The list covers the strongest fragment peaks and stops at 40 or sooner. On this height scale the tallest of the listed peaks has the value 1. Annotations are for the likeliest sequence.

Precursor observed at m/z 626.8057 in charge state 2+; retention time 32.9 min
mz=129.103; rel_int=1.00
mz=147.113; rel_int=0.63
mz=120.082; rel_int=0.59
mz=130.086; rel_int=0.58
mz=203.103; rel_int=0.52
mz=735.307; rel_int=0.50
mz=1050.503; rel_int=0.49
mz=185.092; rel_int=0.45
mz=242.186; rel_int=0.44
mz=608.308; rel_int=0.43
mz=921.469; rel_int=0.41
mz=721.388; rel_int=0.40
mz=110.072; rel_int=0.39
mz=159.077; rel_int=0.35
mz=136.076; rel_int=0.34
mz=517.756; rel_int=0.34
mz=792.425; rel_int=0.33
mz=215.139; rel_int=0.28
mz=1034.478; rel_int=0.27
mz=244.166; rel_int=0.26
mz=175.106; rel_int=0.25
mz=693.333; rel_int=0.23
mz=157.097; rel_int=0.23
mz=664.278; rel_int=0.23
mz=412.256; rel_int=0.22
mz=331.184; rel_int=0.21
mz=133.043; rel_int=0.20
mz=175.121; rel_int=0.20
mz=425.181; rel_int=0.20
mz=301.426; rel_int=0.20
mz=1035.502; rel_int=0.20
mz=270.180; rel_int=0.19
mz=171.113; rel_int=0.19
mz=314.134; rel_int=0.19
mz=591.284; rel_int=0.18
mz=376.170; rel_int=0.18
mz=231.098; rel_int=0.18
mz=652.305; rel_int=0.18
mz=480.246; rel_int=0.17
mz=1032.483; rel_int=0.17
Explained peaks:
120.082	imm(F)
129.103	y1-H2O
130.086	y1-NH3
147.113	y1
175.106	a2
185.092	b2-H2O
203.103	b2
231.098	int(TE)
314.134	b3-H2O
480.246	y3
591.284	y4-NH3
608.308	y4
721.388	y5
792.425	y6
921.469	y7
1050.503	y8
Assignment: TTEEAIQE(+57.02)FK, more likely than not

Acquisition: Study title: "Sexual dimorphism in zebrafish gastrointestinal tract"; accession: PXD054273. Sample source (organism): Danio rerio. Recorded for this sample: material: gastrointestinal tract. Peptides were produced with trypsin as the protease. Measured on Q Exactive HF (HCD).